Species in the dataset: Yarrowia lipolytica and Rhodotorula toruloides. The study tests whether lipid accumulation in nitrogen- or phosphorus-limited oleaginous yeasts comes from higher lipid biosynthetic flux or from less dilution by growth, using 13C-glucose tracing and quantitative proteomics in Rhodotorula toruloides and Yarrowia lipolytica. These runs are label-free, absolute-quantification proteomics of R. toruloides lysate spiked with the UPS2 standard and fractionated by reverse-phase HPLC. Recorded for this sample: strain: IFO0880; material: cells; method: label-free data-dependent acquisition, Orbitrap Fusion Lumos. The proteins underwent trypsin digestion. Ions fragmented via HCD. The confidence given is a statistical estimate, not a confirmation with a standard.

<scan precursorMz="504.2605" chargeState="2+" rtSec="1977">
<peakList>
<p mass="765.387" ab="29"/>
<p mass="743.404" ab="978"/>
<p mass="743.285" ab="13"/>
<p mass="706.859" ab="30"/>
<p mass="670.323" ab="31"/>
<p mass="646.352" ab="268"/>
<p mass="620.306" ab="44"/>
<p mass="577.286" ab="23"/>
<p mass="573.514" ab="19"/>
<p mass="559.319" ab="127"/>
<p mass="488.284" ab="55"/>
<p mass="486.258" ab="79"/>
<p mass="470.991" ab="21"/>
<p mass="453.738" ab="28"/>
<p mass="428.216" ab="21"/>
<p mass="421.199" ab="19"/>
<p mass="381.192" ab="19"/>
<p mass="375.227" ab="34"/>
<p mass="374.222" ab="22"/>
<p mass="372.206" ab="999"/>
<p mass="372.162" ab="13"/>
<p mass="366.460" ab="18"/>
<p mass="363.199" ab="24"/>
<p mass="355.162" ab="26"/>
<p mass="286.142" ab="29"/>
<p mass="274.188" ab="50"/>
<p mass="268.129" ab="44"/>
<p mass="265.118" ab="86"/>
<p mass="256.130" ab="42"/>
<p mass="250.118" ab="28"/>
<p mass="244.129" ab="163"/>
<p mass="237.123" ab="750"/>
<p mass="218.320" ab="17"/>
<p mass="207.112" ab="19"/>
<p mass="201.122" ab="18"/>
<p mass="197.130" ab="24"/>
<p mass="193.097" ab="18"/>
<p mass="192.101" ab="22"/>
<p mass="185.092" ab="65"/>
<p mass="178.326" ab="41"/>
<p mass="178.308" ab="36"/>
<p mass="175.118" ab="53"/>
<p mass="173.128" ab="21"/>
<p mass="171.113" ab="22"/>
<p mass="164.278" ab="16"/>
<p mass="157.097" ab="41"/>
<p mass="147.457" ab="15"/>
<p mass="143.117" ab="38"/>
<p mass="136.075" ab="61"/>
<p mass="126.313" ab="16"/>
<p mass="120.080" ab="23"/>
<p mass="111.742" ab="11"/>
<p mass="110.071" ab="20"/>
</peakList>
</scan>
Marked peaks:
- 175.118: y1
- 488.284: y4
- 559.319: y5
- 646.352: y6
- 743.404: y7
- 372.206: y7++
- 453.738: y8++
- 265.118: b2
- 363.199: y7-H2O++
- 237.123: a2
- 157.097: int. PS-CO
- 185.092: int. PS
- 256.130: int. PSA
- 136.075: Imm-Y
Proposed sequence: TYPSALAER
Estimated probability: 0.99
Modifications: none; Calculated mass: 1006.5084 Da; Precursor error: -1.9 ppm; Cleavages seen: 6 of 8; Neutral mass: 1006.506 Da; Stretches of unproven order: L6-E8